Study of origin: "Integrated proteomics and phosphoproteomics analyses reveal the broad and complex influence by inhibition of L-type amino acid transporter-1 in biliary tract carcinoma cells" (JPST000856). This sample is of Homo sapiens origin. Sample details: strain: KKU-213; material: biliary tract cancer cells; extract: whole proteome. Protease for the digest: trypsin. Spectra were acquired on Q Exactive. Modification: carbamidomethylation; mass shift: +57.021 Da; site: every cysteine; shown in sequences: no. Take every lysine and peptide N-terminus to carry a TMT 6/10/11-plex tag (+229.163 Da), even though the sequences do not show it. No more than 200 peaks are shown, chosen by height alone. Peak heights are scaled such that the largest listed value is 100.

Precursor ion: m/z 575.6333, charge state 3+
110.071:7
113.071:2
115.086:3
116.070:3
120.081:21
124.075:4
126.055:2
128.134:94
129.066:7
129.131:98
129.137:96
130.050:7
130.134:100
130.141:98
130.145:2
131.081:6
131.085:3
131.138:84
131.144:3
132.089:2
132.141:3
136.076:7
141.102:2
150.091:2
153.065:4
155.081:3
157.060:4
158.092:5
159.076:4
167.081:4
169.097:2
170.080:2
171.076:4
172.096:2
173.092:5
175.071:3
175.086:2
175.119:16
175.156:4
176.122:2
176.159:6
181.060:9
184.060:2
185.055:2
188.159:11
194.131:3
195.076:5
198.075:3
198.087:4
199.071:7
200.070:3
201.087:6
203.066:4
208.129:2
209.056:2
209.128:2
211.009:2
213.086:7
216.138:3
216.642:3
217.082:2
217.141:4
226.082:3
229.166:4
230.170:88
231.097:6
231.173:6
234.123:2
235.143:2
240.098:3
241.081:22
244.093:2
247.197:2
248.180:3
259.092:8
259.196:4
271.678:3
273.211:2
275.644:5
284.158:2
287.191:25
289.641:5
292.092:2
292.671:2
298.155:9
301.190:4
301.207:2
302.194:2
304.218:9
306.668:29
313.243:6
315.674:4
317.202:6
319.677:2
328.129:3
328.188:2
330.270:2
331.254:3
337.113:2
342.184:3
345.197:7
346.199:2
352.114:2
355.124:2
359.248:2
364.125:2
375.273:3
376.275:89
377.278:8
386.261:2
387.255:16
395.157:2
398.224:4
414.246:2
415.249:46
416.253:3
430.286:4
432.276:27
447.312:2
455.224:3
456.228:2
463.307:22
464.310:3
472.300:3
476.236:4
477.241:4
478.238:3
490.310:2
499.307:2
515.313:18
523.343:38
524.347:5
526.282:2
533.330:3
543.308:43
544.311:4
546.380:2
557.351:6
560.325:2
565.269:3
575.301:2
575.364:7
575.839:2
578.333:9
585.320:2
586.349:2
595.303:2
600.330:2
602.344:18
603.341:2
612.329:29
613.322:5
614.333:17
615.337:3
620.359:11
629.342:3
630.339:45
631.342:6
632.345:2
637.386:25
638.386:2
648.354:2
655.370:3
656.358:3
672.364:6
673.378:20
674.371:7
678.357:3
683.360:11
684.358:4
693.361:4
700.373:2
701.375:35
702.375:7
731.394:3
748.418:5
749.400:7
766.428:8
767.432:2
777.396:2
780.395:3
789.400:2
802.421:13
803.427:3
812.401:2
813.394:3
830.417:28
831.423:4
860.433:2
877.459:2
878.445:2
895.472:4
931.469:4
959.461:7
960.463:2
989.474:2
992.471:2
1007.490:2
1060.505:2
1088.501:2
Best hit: GQQSAEEENFK 99%
Chemical formula: C68[13C]8H119N17[15N]2O26 | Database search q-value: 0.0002 | Protein: Mortality factor 4-like protein 2 (MORF4L2, Q15014) | Organism: Homo sapiens
Peaks accounted for: {"376.275": "y1", "523.343": "y2", "637.386": "y3", "766.428": "y4", "895.472": "y5", "287.191": "b1", "415.249": "b2", "543.308": "b3", "630.339": "b4", "701.375": "b5", "830.417": "b6", "959.461": "b7", "1088.501": "b8", "359.248": "y1-NH3", "620.359": "y3-NH3", "748.418": "y4-H2O", "749.400": "y4-NH3", "877.459": "y5-H2O", "878.445": "y5-NH3", "1007.490": "y6-NH3", "398.224": "b2-NH3", "526.282": "b3-NH3", "612.329": "b4-H2O", "683.360": "b5-H2O", "812.401": "b6-H2O", "813.394": "b6-NH3", "259.196": "a1", "387.255": "a2", "515.313": "a3", "602.344": "a4", "673.378": "a5", "802.421": "a6", "931.469": "a7", "1060.505": "a8", "131.081": "internal SA-CO", "159.076": "internal SA", "173.092": "internal AE-CO", "201.087": "internal AE", "226.082": "internal EN-H2O", "231.097": "internal EE-CO", "241.081": "internal EE-H2O", "244.093": "internal EN", "259.092": "internal EE", "120.081": "immonium F", "230.170": "tag ion", "128.134": "reporter", "129.131": "reporter", "129.137": "reporter", "130.134": "reporter", "130.141": "reporter", "130.145": "reporter", "131.138": "reporter", "131.144": "reporter", "132.141": "reporter isotope", "231.173": "tag ion isotope", "377.278": "y1 isotope", "416.253": "b2 isotope", "524.347": "y2 isotope", "544.311": "b3 isotope", "631.342": "b4 isotope", "632.345": "b4 2nd isotope", "638.386": "y3 isotope", "684.358": "b5-H2O isotope", "702.375": "b5 isotope", "767.432": "y4 isotope", "803.427": "a6 isotope", "831.423": "b6 isotope", "960.463": "b7 isotope"}